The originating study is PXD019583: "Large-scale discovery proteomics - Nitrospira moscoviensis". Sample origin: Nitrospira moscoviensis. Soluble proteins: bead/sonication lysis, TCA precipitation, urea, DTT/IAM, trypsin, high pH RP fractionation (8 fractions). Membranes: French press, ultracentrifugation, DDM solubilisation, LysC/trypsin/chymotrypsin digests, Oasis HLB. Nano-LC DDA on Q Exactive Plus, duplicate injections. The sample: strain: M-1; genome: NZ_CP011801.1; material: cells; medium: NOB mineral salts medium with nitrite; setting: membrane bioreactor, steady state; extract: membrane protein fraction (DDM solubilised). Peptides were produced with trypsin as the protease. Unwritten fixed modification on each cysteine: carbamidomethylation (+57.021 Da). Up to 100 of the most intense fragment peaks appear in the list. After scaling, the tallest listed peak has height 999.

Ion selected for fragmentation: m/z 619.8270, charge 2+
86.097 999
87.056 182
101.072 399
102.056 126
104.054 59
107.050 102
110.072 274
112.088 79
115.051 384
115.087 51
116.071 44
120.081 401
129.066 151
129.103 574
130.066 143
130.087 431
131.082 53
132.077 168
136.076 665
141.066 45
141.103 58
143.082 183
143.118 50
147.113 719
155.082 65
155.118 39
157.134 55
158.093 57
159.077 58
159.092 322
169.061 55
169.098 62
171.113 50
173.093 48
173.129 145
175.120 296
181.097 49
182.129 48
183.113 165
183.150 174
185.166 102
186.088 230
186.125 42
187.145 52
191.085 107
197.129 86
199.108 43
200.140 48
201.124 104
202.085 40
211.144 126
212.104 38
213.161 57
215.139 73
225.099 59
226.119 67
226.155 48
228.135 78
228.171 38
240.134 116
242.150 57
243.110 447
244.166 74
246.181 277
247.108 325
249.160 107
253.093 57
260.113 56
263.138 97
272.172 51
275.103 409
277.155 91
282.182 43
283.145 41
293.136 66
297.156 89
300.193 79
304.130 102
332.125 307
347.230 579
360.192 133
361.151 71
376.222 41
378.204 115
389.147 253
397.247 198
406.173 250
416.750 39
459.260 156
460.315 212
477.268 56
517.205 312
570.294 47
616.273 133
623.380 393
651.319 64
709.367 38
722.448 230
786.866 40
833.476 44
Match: (pyro)-QYGGQVYITVK
Confidence: confident, 99%
Modifications: cyclisation to pyroglutamate on the N-terminus
Monoisotopic mass: 1237.6343 Da
Precursor error: +4.2 ppm
Share of listed intensity explained: 66%
Backbone bonds with an ion: 9 of 10
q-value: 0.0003
Taxon: Nitrospira moscoviensis
Observed mass: 1237.639 Da
Residues whose order the peaks leave open: Q1-Y2
Explained peaks: 86.097 immonium L/I, 87.056 int(GG-CO), 101.072 immonium Q, 115.051 int(GG), 129.103 y1-H2O+, 130.087 y1-NH3+, 136.076 immonium Y, 147.113 y1+, 158.093 int(GQ-CO), 173.129 int(TV-CO), 183.113 int(TV-H2O), 186.088 int(GQ), 187.145 int(IT-CO), 197.129 int(IT-H2O), 200.140 int(QV-CO), 201.124 int(TV), 215.139 int(IT), 228.135 int(QV), 228.171 y2-H2O+, 243.110 int(GGQ), 246.181 y2+, 247.108 a2+, 249.160 int(YI-CO), 263.138 int(VY), 275.103 b2+, 277.155 int(YI), 304.130 a3+, 332.125 b3+, 347.230 y3+, 360.192 int(YIT-H2O), 361.151 a4+, 376.222 int(VYI), 378.204 int(YIT), 389.147 b4+, 406.173 int(YGGQ), 416.750 y7-H2O++, 460.315 y4+, 477.268 int(VYIT), 517.205 b5+, 616.273 b6+, 623.380 y5+, 722.448 y6+, 833.476 y7-NH3+